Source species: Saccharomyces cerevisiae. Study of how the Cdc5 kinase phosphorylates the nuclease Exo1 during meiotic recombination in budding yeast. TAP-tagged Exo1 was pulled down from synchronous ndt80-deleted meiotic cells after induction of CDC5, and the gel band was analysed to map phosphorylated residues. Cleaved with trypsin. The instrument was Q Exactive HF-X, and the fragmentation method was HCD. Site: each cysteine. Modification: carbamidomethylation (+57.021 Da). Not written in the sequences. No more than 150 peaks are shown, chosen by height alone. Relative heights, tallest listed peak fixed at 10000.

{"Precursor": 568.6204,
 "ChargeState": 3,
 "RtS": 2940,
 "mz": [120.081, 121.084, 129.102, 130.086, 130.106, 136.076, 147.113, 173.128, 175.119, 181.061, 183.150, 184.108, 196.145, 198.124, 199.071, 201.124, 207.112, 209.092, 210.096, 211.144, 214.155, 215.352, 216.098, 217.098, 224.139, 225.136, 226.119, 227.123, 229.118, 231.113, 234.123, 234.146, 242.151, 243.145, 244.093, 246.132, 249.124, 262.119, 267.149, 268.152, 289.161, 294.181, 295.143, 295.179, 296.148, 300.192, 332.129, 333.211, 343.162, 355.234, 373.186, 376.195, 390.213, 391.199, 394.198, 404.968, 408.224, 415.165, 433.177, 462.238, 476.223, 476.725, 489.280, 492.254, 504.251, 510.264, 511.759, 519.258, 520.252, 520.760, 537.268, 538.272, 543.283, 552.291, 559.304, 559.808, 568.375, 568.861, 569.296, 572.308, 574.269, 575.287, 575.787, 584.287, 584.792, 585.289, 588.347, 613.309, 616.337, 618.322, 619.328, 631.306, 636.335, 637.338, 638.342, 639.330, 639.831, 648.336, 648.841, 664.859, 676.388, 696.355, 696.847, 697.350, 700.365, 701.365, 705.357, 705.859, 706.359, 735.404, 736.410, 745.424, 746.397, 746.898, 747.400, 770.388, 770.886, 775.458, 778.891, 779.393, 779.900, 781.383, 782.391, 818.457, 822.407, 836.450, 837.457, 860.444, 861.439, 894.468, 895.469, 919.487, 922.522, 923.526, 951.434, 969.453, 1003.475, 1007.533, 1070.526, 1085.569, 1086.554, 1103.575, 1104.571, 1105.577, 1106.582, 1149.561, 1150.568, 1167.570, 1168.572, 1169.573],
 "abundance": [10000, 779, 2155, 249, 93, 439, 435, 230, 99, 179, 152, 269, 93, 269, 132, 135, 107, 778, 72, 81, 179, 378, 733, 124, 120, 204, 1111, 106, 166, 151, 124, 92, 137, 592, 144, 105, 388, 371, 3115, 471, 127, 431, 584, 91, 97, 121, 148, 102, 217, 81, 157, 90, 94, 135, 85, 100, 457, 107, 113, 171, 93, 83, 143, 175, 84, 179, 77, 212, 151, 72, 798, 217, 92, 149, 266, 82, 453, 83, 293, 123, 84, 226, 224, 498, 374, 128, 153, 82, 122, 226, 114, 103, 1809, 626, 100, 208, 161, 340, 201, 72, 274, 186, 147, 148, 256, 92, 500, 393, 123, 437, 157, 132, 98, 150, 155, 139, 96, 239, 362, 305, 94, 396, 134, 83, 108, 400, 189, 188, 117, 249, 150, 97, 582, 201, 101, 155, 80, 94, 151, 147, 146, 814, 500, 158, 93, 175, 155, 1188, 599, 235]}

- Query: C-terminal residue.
  It is lysine (K).

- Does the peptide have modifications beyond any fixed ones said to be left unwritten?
  Yes. Modification(s): oxidation on M7.

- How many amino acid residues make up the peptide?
  14 residues long.

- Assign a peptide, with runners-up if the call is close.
  * FFNKPSM(+15.99)TVVENFK 0.99

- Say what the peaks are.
  120.081 is immonium F, 121.084 is immonium F iso1, 129.102 is y1-H2O+, 130.086 is y1-NH3+, 130.106 is y1-H2O+ iso1, 147.113 is y1+, 173.128 is int. TV-CO, 201.124 is int. TV, 216.098 is int. EN-CO, 229.118 is int. VE, 234.123 is int. FN-CO, 243.145 is int. NK, 244.093 is int. EN, 262.119 is int. FN, 267.149 is a2+, 268.152 is a2+ iso1, 294.181 is y2+, 295.143 is b2+, 296.148 is b2+ iso1, 300.192 is int. TVV, 332.129 is int. PSM(+15.99), 343.162 is int. VEN, 390.213 is y3-H2O+, 391.199 is y3-NH3+, 408.224 is y3+, 433.177 is int. PSM(+15.99)T, 476.223 is b8-H2O++, 476.725 is b8-H2O++ iso1, 519.258 is y4-H2O+, 520.252 is b4-NH3+, 537.268 is y4+, 538.272 is y4+ iso1, 575.287 is b10-H2O++, 575.787 is b10-H2O++ iso1, 616.337 is y11-CH4SO++, 618.322 is y5-H2O+, 619.328 is y5-H2O+ iso1, 636.335 is y5+, 637.338 is y5+ iso1, 638.342 is y5+ iso2, 639.330 is y11-H2O++, 639.831 is y11-H2O++ iso1, 648.336 is y11++, 648.841 is y11++ iso1, 696.355 is y12-H2O++, 705.357 is y12++, 705.859 is y12++ iso1, 706.359 is y12++ iso2, 735.404 is y6+, 736.410 is y6+ iso1, 778.891 is y13++, 779.393 is y13++ iso1, 779.900 is y13++ iso2, 836.450 is y7+, 837.457 is y7+ iso1, 919.487 is y8-CH4SO+, 951.434 is b8-H2O+, 969.453 is b8+, 1070.526 is y9+, 1103.575 is y10-CH4SO+, 1104.571 is y10-CH4SO+ iso1, 1105.577 is y10-CH4SO+ iso2, 1106.582 is y10-CH4SO+ iso3

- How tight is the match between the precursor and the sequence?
  The theoretical value, m/z 568.6202, yields a relative error of +0.3 ppm.

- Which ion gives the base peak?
  That's immonium F at m/z 120.081, in other words the immonium ion of phenylalanine.

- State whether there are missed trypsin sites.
  Missed sites: 0.

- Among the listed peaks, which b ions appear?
  b2 and b8.